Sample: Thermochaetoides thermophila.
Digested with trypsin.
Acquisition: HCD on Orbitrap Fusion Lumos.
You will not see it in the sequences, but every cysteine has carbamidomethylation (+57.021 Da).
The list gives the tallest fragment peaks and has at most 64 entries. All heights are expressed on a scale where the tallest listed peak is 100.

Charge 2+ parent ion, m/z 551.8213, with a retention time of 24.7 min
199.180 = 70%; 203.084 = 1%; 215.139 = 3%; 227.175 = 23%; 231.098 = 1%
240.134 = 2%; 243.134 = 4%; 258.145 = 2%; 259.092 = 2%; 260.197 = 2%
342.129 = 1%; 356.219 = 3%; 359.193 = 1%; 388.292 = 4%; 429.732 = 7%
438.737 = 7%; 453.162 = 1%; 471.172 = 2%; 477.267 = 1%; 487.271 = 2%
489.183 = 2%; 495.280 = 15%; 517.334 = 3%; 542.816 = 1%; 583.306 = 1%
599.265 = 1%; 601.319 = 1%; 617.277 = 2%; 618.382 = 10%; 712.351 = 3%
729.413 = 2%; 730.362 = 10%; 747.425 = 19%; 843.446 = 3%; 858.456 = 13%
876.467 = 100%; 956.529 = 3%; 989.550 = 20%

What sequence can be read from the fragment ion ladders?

The precursor, m/z 551.8213 with charge state 2+, has neutral mass 1101.628 Da.

Series: y; read from: C-terminus; start: water plus a proton (19.018):
y2 260.197: +241.179 = a gap consistent with K + L/I
y3 388.292: +128.095 = K
y4 517.334: +129.042 = E
y5 618.382: +101.048 = T
y6 747.425: +129.043 = E
y7 876.467: +129.042 = E
y8 989.550: +113.083 = L/I
Intact peptide (MH+) less the final y ion: 113.09 = L/I

b series, reading in from the N-terminus, initial value a proton (1.007):
b2 227.175: +226.168 = possibly L/I + L/I
b3 356.219: +129.044 = E
b(n) 843.446: +487.227 = residues left unassigned
b(n) 956.529: +113.083 = L/I
Last b -> MH+ - H2O (whole peptide): 128.10 = K

Matched peptide: IIEETEKIK. Calculated mass: 1101.628 Da. Caveat: nothing in these steps tells L from I.

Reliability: 0.99
Annotated peaks: {"a2+": 199.180, "IE-CO internal": 215.139, "b2+": 227.175, "ET internal": 231.098, "EK-H2O internal": 240.134, "IE internal": 243.134, "EK internal": 258.145, "EE internal": 259.092, "y2+": 260.197, "b3+": 356.219, "TEK internal": 359.193, "y3+": 388.292, "y7-H2O++": 429.732, "y7++": 438.737, "EETE internal": 489.183, "y8++": 495.280, "y4+": 517.334, "precursor-H2O++": 542.816, "y5+": 618.382, "y6-H2O+": 729.413, "y6+": 747.425, "b7+": 843.446, "y7-H2O+": 858.456, "y7+": 876.467, "b8+": 956.529, "y8+": 989.550}